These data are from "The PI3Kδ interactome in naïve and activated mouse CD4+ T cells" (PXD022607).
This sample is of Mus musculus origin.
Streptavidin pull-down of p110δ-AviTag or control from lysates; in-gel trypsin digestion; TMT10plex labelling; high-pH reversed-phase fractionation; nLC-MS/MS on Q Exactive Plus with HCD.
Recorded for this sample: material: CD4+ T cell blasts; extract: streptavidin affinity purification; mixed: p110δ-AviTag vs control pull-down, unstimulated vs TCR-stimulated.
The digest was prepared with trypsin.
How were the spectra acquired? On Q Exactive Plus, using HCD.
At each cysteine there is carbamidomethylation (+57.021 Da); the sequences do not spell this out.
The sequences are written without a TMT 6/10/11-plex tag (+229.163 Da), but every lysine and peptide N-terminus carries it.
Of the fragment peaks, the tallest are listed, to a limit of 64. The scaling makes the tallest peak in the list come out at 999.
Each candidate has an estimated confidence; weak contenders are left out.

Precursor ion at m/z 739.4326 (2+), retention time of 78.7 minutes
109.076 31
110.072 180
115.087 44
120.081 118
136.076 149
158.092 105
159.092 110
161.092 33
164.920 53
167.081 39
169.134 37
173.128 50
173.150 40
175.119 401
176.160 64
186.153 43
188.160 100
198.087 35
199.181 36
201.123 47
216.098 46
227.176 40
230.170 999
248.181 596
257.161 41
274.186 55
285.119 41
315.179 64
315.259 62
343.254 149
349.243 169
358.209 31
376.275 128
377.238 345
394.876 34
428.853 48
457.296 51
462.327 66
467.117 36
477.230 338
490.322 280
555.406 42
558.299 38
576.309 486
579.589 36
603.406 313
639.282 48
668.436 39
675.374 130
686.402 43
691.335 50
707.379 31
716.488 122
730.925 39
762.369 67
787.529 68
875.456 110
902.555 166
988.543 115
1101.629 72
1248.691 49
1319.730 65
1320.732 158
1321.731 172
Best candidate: FLLLADSNTVR, almost certain
Formula: C64[13C]4H113N16[15N]O19
Theoretical neutral mass: 1476.8503 Da
Mass error: +0.2 ppm
Matched intensity: 58%
Bond coverage: 8 of 10
Protein match: AMSH-like protease (Stambpl1, Q76N33)
Location: 279-289
Taxon: Mus musculus
Order not shown by the fragments: S7-T9
Ions assigned: 175.119 is y1 | 274.186 is y2 | 576.309 is y5 | 691.335 is y6 | 762.369 is y7 | 875.456 is y8 | 988.543 is y9 | 1101.629 is y10 | 377.238 is b1 | 490.322 is b2 | 603.406 is b3 | 716.488 is b4 | 787.529 is b5 | 902.555 is b6 | 158.092 is y1-17 | 257.161 is y2-17 | 358.209 is y3-17 | 558.299 is y5-18 | 349.243 is a1 | 462.327 is a2 | 730.925 is p-17^2+ | 173.128 is int TV-28 | 198.087 is int NT-18 | 199.181 is int LL-28 | 201.123 is int TV | 216.098 is int NT | 227.176 is int LL | 120.081 is immonium F | 230.170 is intact tag